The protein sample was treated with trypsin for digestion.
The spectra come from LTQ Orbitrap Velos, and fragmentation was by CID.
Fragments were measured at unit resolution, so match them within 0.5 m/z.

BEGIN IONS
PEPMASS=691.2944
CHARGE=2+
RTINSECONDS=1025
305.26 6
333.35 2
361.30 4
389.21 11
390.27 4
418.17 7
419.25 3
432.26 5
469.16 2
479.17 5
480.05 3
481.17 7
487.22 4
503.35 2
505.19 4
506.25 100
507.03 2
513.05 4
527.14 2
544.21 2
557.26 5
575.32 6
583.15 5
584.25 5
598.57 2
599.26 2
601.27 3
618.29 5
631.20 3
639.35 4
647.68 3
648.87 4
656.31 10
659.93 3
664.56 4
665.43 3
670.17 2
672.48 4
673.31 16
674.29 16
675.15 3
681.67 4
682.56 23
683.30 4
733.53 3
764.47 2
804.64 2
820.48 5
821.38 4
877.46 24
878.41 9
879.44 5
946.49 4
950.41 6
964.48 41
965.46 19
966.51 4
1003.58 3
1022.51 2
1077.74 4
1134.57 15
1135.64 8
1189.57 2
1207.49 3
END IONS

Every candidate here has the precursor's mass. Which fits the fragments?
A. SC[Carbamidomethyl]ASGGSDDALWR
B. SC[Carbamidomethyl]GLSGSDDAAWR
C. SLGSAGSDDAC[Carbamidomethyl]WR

B
b and y ions matched to peaks: 5 for A, 19 for B and 5 for C.

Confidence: confident
Assignments: b(3) (305.26); y(2) (361.30); b(4) (418.17); b(4) iso1 (419.25); y(3) (432.26); b(5)-H2O (487.22); y(4) (503.35); b(5) (505.19); b(6)-H2O (544.21); y(5) (618.29); precursor-H2O^2+ (682.56); b(8) (764.47); y(7) (820.48); y(8) (877.46); y(8) iso1 (878.41); y(9)-H2O (946.49); b(10) (950.41); y(9) (964.48); y(9) iso1 (965.46); y(11) (1134.57); y(11) iso1 (1135.64); b(12)-H2O (1189.57); b(12) (1207.49)